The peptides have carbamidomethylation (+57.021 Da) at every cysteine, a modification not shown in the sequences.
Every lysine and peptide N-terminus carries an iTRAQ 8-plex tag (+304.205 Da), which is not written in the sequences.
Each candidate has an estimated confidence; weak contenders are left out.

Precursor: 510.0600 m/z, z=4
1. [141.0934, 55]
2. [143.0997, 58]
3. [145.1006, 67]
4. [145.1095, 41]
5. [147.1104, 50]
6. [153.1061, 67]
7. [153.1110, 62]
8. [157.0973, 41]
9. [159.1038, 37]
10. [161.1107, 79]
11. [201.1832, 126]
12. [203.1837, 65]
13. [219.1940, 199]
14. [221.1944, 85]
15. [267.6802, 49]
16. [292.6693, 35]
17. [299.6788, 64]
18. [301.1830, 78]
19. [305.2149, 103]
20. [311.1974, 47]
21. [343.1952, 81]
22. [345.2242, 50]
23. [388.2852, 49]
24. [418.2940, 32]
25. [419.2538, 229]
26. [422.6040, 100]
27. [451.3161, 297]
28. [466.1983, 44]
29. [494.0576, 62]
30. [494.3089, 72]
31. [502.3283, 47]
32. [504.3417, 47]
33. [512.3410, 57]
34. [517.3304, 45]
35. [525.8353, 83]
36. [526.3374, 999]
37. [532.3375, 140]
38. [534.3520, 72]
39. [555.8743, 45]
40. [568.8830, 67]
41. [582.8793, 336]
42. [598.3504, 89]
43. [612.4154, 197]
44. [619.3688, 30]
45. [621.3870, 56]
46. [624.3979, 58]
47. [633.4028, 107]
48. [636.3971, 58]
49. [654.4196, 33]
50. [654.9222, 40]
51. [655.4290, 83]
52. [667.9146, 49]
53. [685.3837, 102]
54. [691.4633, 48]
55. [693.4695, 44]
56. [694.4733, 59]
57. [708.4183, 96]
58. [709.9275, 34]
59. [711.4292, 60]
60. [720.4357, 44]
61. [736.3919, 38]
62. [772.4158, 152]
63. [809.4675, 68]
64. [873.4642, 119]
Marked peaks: {"y1 +K": 451.3161, "y2 +M(ox)": 598.3504, "y2(2+)": 299.6788, "y3 +S": 685.3837, "y3(2+)": 343.1952, "y4 +S": 772.4158, "y5 +T": 873.4642, "y7(2+) +KI": 709.9275, "b1 +N": 419.2538, "b2 +L": 532.3375, "b3 +S": 619.3688, "b4(2+) +K": 526.3374, "b5(2+) +I": 582.8793, "b6(2+) +T": 633.4028, "b8(2+) +SS": 720.4357, "y2-CH4SO": 534.3520, "y2-CH4SO(2+)": 267.6802, "y3-CH4SO": 621.3870, "y3-CH4SO(2+)": 311.1974, "y4-CH4SO": 708.4183, "y5-CH4SO": 809.4675, "b4-H2O(2+)": 517.3304, "b6-H2O(2+)": 624.3979, "b7-H2O(2+)": 667.9146, "b8-H2O(2+)": 711.4292, "a2": 504.3417, "precursor-CH4SO(4+)": 494.0576, "cleaved tag": 305.2149, "precursor-CH4SO(4+) 13C": 494.3089}
Plausible peptides:
1) NLSKITSSM(ox)K [very strong]
Error: +2.0 ppm; Share of listed intensity explained: 62%; Neutral mass: 2036.211 Da; Residues whose order the peaks leave open: none

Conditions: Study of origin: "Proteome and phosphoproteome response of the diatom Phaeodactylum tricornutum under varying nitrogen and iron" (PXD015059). Taxonomy: Phaeodactylum tricornutum. Conditions of this sample: material: cells; fraction: fraction 3. Tandem mass spectra were obtained on LTQ Orbitrap Velos.